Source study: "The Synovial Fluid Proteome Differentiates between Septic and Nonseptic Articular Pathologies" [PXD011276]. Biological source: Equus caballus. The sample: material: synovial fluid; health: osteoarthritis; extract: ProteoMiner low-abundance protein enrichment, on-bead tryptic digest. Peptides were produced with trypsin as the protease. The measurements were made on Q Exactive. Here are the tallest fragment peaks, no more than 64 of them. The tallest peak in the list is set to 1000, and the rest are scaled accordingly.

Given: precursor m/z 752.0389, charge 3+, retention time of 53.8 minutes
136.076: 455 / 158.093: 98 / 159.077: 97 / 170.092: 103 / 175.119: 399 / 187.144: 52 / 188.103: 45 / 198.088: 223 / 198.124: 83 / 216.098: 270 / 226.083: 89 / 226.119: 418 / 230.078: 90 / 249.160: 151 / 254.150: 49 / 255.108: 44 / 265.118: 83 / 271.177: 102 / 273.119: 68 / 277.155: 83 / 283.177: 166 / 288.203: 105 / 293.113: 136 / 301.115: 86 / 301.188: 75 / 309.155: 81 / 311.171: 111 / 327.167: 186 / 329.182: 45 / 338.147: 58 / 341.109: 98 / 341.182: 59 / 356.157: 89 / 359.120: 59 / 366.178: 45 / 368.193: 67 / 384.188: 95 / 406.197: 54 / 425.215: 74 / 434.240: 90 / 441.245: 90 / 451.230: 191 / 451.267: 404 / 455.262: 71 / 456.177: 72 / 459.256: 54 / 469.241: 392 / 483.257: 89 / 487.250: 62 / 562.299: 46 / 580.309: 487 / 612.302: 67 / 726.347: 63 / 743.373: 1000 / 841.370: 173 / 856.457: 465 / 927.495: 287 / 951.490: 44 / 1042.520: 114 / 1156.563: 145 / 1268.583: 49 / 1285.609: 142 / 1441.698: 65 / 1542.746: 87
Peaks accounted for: 175.119 y1 | 288.203 y2 | 451.267 y3 | 580.309 y4 | 743.373 y5 | 856.457 y6 | 927.495 y7 | 1042.520 y8 | 1156.563 y9 | 1285.609 y10 | 1441.698 y12 | 1542.746 y13 | 216.098 b3 | 329.182 b4 | 487.250 b6 | 158.093 y1-NH3 | 271.177 y2-NH3 | 434.240 y3-NH3 | 562.299 y4-H2O | 726.347 y5-NH3 | 1268.583 y10-NH3 | 198.088 b3-H2O | 311.171 b4-H2O | 368.193 b5-H2O | 469.241 b6-H2O | 951.490 b11-H2O | 188.103 a3 | 301.188 a4 | 459.256 a6 | 159.077 int(GT) | 198.124 int(PQ-CO) | 226.119 int(PQ) | 230.078 int(ND) | 249.160 int(LY-CO) | 265.118 int(YE-CO) | 277.155 int(LY) | 293.113 int(YE) | 301.115 int(NDA) | 309.155 int(TPQ-H2O) | 327.167 int(TPQ) | 341.109 int(END-H2O) | 359.120 int(END) | 384.188 int(GTPQ) | 406.197 int(LYE) | 456.177 int(YEY) | 483.257 int(PQTGV) | 612.302 int(PQTGVE) | 136.076 imm. Y
Possible peptides:
- GGTLGTPQTGVENDALYEYLR: 0.99
Formula: C98H152N26O35; Theoretical neutral mass: 2253.0913 Da; Precursor mass error: +1.6 ppm; Explained intensity: 85%; Protein: C-type lectin domain family 3 member B (CLEC3B, A0A3Q2GT53); Position in protein: 102-122; Observed mass: 2253.095 Da; Order not fixed by the main ion series: G1-T3, G5-T6, P7-Q8, G10-V11